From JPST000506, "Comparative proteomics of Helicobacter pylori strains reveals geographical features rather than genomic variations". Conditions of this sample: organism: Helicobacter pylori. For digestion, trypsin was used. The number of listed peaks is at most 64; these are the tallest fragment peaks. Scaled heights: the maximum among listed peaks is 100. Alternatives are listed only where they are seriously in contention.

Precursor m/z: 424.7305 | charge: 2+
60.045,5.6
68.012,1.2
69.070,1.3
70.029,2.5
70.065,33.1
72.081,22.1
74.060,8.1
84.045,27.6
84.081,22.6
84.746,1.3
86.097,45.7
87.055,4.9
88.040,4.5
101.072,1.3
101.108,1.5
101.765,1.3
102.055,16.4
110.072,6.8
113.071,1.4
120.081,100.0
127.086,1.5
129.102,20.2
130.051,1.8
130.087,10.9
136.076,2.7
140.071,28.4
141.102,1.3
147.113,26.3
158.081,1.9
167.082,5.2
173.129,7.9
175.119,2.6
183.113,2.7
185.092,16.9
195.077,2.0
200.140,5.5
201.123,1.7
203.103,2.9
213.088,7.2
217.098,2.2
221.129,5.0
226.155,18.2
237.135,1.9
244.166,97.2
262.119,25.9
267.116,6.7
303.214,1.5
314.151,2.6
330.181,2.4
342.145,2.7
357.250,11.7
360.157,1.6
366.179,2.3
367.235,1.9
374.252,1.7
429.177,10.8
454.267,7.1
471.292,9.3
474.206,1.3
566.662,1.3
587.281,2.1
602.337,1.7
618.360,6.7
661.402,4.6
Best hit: ETFNIPK
ID confidence: 0.99
Mods: none
Formula: C39H61N9O12
Monoisotopic mass: 847.4440 Da
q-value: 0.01
From protein: Translation initiation factor IF-2 (infB, P55972)
Species: Helicobacter pylori
Neutral mass: 847.446 Da
Stretches of unproven order: E1-T2
Peak identities: 70.065 (imm. P) | 74.060 (imm. T) | 84.045 (imm. E-H2O) | 84.081 (imm. K-NH3) | 86.097 (imm. L/I) | 87.055 (imm. N) | 101.108 (imm. K) | 102.055 (a1) | 120.081 (imm. F) | 129.102 (y1-H2O) | 130.087 (y1-NH3) | 147.113 (y1) | 203.103 (a2) | 213.088 (b2-H2O) | 226.155 (y2-H2O) | 244.166 (y2) | 262.119 (internal FN) | 357.250 (y3) | 360.157 (b3-H2O) | 454.267 (y4-NH3) | 471.292 (y4) | 587.281 (b5-H2O) | 618.360 (y5)